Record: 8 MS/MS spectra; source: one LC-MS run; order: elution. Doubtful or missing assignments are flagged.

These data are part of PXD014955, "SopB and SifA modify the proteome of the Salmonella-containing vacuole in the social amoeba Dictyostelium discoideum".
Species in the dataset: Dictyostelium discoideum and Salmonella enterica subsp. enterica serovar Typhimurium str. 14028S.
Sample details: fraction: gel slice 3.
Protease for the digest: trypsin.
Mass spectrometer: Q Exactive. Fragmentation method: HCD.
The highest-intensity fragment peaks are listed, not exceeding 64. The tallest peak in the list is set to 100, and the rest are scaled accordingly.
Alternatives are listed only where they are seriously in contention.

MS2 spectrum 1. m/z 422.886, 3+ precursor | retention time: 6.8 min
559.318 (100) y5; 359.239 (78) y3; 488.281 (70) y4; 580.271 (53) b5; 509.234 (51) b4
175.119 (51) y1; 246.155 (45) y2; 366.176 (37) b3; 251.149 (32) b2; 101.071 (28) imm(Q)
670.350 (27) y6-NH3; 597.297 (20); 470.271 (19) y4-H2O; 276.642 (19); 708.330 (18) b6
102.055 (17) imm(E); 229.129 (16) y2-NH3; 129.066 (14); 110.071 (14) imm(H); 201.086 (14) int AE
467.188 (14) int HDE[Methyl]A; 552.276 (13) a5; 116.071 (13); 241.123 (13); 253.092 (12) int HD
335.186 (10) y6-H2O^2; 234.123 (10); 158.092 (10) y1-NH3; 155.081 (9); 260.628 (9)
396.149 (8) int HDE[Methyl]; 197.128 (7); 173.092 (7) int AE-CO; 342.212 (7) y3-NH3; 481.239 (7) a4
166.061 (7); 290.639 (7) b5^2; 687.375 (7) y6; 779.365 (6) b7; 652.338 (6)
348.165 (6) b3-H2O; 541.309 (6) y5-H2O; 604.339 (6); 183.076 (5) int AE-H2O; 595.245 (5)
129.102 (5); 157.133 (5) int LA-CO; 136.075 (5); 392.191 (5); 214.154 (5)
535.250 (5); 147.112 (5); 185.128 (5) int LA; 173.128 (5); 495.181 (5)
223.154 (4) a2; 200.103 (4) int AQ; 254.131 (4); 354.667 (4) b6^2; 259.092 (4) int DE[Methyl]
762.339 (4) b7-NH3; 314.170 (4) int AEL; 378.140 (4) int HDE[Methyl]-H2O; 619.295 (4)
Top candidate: IHDE[Methyl]AQAELAR
Confidence in the match: 0.90
Formula: C53H87N17O19 | Protein match: Major vault protein alpha (mvpA, P34118) | Residues the ladder does not order: I1-H2

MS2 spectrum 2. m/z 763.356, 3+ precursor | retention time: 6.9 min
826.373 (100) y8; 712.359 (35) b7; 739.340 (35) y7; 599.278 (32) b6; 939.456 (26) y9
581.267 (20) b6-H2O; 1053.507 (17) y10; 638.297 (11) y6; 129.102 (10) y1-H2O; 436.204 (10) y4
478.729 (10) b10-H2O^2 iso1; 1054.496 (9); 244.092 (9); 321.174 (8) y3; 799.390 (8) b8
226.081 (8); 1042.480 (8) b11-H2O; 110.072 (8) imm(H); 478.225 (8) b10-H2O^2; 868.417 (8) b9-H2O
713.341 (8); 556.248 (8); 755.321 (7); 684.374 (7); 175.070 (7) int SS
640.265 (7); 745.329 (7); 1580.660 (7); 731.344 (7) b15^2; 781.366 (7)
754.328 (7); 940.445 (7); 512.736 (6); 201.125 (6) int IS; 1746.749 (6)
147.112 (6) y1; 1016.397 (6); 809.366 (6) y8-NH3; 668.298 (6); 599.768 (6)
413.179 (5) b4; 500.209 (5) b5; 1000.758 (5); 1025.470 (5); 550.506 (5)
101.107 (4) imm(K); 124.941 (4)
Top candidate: STHSSVISSSSSSNLSTTTDSSK selected as M+1
Confidence in the match: 0.99
Formula: C89H151N27O43 | Protein match: Actin-binding protein F (abpF, Q54ET6) | Residues the ladder does not order: S1-S4

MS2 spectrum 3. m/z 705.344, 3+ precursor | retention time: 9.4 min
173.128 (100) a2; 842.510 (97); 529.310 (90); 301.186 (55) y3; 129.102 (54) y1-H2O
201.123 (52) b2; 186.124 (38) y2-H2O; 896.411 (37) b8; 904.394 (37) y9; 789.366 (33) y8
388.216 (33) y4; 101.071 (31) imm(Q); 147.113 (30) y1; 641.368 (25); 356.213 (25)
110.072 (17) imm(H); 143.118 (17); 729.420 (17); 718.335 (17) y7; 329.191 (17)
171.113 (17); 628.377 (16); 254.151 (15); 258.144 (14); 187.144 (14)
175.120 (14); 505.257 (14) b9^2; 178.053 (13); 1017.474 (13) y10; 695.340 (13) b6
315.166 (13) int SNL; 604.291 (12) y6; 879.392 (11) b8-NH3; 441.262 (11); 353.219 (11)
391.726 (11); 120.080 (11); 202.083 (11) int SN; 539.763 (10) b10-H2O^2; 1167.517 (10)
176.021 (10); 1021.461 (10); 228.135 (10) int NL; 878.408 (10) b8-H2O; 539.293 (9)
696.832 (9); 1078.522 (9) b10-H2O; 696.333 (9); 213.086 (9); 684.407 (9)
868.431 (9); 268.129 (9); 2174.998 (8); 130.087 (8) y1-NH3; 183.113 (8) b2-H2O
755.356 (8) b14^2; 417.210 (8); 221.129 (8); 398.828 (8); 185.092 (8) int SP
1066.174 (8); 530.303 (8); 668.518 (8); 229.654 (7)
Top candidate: SIQTHQSNLSLDANTDSPGK selected as M+1
Confidence in the match: 0.99
Formula: C86H141N27O35 | Protein match: DOCK family protein (zizB, Q54CA8) | Residues the ladder does not order: S1-I2, Q3-Q6, S7-N8, T15-D16, P18-G19

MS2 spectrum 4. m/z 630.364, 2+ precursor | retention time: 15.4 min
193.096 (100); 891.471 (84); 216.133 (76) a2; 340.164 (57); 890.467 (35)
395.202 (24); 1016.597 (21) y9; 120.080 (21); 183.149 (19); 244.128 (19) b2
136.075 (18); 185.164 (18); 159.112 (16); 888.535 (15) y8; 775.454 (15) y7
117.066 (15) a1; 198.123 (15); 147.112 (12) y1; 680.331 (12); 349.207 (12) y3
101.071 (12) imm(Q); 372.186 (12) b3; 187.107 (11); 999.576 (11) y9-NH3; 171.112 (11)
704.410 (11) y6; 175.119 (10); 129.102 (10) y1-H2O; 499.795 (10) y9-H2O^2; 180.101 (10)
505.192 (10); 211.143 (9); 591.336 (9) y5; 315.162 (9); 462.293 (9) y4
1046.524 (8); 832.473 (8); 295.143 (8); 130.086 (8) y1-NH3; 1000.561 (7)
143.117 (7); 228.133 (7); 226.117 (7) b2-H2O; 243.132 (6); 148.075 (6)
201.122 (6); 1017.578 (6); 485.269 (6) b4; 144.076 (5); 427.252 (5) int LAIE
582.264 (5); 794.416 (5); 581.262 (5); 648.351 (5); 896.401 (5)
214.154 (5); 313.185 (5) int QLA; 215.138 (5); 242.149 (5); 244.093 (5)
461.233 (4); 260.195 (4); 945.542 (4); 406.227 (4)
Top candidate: [Carbamidomethyl]-SVQLAIEITTK
Confidence in the match: 0.60
Alternative assignments: none of these (0.40)

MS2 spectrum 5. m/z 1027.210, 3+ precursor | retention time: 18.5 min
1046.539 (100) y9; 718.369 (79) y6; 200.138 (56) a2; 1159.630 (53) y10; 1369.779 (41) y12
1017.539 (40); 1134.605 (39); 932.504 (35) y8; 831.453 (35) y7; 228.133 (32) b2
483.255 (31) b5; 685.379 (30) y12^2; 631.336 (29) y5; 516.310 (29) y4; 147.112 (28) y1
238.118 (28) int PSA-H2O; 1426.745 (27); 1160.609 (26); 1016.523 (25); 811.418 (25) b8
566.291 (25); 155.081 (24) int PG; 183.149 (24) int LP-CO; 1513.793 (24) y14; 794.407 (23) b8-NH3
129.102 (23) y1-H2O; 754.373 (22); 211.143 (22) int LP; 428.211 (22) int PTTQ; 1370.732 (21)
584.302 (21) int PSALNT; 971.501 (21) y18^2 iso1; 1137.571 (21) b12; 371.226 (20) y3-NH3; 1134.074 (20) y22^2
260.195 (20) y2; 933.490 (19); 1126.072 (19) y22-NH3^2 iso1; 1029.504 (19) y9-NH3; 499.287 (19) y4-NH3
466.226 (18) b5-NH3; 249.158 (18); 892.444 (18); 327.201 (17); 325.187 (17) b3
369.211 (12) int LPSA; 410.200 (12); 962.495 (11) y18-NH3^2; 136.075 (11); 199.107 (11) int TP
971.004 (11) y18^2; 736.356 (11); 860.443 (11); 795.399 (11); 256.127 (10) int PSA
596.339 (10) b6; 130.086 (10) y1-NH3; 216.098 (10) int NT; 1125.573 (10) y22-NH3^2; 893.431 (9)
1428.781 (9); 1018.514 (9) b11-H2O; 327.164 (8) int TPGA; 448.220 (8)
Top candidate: NLPSALNTPGATPTTQSGPLLNTLSDQQLK selected as M+2
Confidence in the match: 0.99
Formula: C132H221N37O47 | Protein match: Bifunctional purine synthesis protein purC/E (purC/E, Q54QE4) | Residues the ladder does not order: N1-L2, S4-A5, N7-T8, P9-T12, P13-Q16, S17-G18, P19-L20

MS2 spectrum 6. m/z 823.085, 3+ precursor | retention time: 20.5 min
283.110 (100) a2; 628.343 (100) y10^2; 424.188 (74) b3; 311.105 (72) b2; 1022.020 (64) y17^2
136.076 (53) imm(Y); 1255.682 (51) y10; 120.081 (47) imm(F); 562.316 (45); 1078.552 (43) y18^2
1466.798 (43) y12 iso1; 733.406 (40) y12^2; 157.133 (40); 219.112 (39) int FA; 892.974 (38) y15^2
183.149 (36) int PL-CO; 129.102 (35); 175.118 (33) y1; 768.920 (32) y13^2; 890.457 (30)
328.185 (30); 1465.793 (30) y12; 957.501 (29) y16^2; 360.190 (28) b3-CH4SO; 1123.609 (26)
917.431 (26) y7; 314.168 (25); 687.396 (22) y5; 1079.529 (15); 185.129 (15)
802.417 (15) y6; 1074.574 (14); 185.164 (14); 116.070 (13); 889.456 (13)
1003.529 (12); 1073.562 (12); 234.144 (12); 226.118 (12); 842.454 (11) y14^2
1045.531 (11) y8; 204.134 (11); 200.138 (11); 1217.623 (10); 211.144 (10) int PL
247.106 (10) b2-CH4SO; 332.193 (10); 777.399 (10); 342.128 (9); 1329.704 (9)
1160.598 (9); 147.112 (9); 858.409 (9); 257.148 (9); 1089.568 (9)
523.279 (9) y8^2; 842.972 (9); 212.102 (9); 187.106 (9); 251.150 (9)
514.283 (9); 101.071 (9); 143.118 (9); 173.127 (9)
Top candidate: M[Oxidation]YLEETFAPLPLKDDINVWR selected as M+1
Confidence in the match: 0.99
Formula: C114H172N26O33S | Protein match: Multifunctional protein pyr1-3 (pyr1-3, P20054) | Residues the ladder does not order: M1-Y2, P9-L10, P11-L12, I16-W19

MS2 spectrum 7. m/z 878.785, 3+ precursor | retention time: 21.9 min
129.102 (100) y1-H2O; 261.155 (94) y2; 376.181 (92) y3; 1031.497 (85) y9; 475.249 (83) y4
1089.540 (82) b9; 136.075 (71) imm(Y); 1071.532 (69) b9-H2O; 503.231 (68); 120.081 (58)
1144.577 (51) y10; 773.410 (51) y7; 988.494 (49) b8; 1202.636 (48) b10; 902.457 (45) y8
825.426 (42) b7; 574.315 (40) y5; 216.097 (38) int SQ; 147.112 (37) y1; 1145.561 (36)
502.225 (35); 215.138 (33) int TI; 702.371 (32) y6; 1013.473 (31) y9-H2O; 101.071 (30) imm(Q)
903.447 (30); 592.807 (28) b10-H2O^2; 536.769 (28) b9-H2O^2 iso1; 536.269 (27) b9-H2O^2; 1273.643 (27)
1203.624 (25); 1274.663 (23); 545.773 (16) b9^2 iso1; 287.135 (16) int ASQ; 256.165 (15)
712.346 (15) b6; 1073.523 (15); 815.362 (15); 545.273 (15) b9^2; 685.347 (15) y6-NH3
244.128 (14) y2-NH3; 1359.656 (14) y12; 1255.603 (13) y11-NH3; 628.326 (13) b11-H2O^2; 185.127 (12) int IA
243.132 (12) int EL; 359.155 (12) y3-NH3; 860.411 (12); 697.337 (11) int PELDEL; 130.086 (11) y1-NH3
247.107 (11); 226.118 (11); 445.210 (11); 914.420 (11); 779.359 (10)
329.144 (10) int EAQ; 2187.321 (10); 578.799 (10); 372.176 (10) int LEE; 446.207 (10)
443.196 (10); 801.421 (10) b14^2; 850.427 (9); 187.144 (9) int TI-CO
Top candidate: KPELDELYTIASQLEEAQVVDNK selected as M+2
Confidence in the match: 0.99
Formula: C115H186N28O42 | Protein match: Alpha-actinin A (abpA, P05095) | Residues the ladder does not order: K1-E6, S12-Q13

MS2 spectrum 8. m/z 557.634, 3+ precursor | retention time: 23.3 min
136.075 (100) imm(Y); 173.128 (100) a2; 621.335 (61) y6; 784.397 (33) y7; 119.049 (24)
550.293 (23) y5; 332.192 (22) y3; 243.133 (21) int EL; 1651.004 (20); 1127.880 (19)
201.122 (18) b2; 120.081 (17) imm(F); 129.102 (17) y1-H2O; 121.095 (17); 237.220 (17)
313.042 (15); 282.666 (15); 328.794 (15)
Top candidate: SITELEVLYAAFQGK selected as M+2
Confidence in the match: 0.90
Formula: C77H121N17O24 | Protein match: WD40 repeat-containing protein (DDB_G0293070, Q54CB5) | Residues the ladder does not order: S1-I2, T3-L8, A11-F12, Q13-K15